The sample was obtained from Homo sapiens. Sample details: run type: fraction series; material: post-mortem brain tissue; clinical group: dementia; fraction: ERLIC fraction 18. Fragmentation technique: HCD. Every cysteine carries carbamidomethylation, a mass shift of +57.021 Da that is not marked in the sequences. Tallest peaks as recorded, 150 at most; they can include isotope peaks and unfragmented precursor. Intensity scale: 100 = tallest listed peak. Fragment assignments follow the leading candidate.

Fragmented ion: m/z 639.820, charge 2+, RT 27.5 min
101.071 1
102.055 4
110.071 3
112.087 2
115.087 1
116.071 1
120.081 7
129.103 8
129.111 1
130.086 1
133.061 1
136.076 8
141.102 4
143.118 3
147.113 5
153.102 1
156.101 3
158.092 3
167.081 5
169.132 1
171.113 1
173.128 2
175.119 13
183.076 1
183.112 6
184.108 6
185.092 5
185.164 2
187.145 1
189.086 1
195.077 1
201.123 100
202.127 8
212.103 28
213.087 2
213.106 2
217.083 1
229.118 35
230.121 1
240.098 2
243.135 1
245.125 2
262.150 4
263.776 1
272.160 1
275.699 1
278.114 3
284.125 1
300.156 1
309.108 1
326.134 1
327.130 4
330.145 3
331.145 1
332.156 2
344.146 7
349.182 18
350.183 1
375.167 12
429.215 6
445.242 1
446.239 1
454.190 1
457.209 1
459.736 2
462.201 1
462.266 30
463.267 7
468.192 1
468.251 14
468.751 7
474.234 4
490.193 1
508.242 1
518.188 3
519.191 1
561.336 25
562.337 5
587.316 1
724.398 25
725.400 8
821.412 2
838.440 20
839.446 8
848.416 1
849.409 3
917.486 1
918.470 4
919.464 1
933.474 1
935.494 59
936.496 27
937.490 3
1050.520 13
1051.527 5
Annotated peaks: 112.087 (Imm-R-NH3); 136.076 (Imm-Y); 158.092 (y_1-NH3); 175.119 (y_1); 184.108 (PN-CO internal); 185.092 (DP-CO internal); 201.123 (a_2); 202.127 (a_2 M+1); 212.103 (PN internal); 213.087 (DP internal); 213.106 (PN internal M+1); 229.118 (b_2); 230.121 (b_2 M+1); 245.125 (y_2-NH3); 262.150 (y_2); 278.114 (NY internal); 326.134 (b_3-H2O); 327.130 (DPN internal); 332.156 (y_3-NH3); 344.146 (b_3); 349.182 (y_3); 350.183 (y_3 M+1); 375.167 (PNY internal); 445.242 (y_4-NH3); 459.736 (y_8-NH3++); 462.266 (y_4); 463.267 (y_4 M+1); 468.251 (y_8++); 468.751 (y_8++ M+1); 474.234 (PNYV internal); 490.193 (DPNY internal); 561.336 (y_5); 562.337 (y_5 M+1); 587.316 (PNYVL internal); 724.398 (y_6); 725.400 (y_6 M+1); 821.412 (y_7-NH3); 838.440 (y_7); 839.446 (y_7 M+1); 917.486 (y_8-H2O); 918.470 (y_8-NH3); 935.494 (y_8); 936.496 (y_8 M+1); 1050.520 (y_9); 1051.527 (y_9 M+1)
Putative peptide: DLDPNYVLSSR (prob. 0.99)
Modified residues: none
Elemental formula: C55H87N15O20
Calculated mass: 1277.6252 Da
Observed mass: 1277.625 Da
Residues the ladder does not order: D1-L2